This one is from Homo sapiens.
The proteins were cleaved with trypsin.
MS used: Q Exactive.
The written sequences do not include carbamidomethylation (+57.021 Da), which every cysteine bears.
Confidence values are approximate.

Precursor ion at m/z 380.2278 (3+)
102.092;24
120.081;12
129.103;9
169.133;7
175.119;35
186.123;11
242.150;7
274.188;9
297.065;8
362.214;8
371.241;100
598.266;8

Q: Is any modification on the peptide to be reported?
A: Yes, this peptide has a diglycine remnant of ubiquitin on K3.

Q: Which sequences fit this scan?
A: LQK[GG]GNLPVR (secure)

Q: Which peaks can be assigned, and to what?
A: y1+ (175.119), y3++ (186.123), b2+ (242.150), y2+ (274.188), y3+ (371.241)

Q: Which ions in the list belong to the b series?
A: b2.